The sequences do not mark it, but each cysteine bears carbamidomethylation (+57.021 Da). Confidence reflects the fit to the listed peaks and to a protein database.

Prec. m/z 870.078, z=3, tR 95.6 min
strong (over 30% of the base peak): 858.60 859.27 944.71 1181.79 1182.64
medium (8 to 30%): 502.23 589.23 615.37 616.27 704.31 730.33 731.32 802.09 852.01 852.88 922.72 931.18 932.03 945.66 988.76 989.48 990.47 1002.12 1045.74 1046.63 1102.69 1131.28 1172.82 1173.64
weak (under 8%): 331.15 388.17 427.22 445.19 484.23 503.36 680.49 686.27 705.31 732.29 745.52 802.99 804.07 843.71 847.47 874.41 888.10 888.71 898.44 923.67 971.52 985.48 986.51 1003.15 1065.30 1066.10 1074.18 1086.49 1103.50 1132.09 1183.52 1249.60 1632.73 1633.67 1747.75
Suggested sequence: MDEQEALNSIMN[+0.9840]DLVALQM[+15.9949]NRR [40%] / MDEQEALN[+0.9840]SIMNDLVALQM[+15.9949]NRR [20%]
Positional isomers that this scan does not fully resolve.
Annotated peaks for the first candidate: 331.15 is y_2, 427.22 is y_3-H2O, 445.19 is y_3, 502.23 is y_8++, 704.31 is b_6, 705.31 is b_6 13C, 730.33 is y_12-H2O++, 843.71 is b_15-H2O++, 852.88 is b_15++, 931.18 is b_8, 944.71 is b_17++, 985.48 is y_8-H2O, 986.51 is y_8-H2O 13C, 988.76 is y_17++, 1131.28 is b_10, 1132.09 is b_10 13C, 1172.82 is y_20-H2O++ or y_20-NH3++, 1181.79 is y_20++

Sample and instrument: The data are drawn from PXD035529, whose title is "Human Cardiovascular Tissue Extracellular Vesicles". Experimental condition: organism: Homo sapiens; material: aortic valve tissue extracellular vesicles. Enzyme used for proteolysis: trypsin. How were the spectra acquired? On Orbitrap Fusion Lumos, using CID. Expect fragment mass errors of up to 0.5 m/z.